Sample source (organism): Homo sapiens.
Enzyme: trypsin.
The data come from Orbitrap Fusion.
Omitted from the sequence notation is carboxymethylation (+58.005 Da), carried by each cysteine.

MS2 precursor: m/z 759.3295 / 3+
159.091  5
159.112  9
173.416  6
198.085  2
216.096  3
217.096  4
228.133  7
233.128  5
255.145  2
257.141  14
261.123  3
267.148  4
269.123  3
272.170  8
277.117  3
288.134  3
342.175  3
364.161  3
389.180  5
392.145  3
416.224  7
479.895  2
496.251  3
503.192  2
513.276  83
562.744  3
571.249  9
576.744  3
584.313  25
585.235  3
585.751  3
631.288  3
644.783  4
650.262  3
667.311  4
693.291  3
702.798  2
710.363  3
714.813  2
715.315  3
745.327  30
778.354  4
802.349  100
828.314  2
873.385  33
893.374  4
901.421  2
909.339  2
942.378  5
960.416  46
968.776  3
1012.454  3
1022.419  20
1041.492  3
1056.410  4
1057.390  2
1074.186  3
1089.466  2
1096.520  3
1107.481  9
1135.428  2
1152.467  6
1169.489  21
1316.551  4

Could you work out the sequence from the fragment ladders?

The precursor has m/z 759.3295 and charge 3+, which gives a neutral mass of 2274.967 Da.

Beginning at water plus a proton (19.018), read the y ions from the C-terminus:
y2 272.170: +253.152 = a gap that could be P + R
y4 416.224: +144.054 = a gap that could be G + S
y5 513.276: +97.052 = P
y6 584.313: +71.037 = A
y7 745.327: +161.014 = C(+58.01)
y8 802.349: +57.022 = G
y9 873.385: +71.036 = A
y10 960.416: +87.031 = S
y11 1107.481: +147.065 = F
Taking the last y ion from MH+ leaves 1168.49 = a stretch of undetermined residues

b series, reading in from the N-terminus, initial value a proton (1.007):
b2 228.133: +227.126 = a gap that could be A + R, or L/I + N, or Q + V
b3 342.175: +114.042 = N
b4 503.192: +161.017 = C(+58.01)
b5 631.288: +128.096 = K
b6 778.354: +147.066 = F
b7 893.374: +115.020 = D
b8 1022.419: +129.045 = E
b9 1169.489: +147.070 = F
b10 1316.551: +147.062 = F

What the steps support is {227.126}NCKFDEFFSAGCAP{144.054}{253.152}; they leave the rest open.

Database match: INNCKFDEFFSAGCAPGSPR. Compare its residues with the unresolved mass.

IN accounts for the 227.126 gap (calc. 227.127).
GS accounts for the 144.054 gap (calc. 144.053).
PR accounts for the 253.152 gap (calc. 253.154).
The peptide's calculated mass is 2274.967 Da.

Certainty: almost certain
Marked peaks:
272.170	y2
416.224	y4
513.276	y5
257.141	y5^2
584.313	y6
745.327	y7
802.349	y8
873.385	y9
960.416	y10
1107.481	y11
228.133	b2
342.175	b3
503.192	b4
631.288	b5
778.354	b6
893.374	b7
1022.419	b8
1169.489	b9
1316.551	b10
255.145	y2-NH3
496.251	y5-NH3
364.161	y7-H2O^2
1089.466	y11-H2O
1152.467	b9-NH3
650.262	b10-NH3^2
693.291	b11-H2O^2
198.085	int. SAG-H2O
216.096	int. SAG
277.117	int. EF
392.145	int. FDE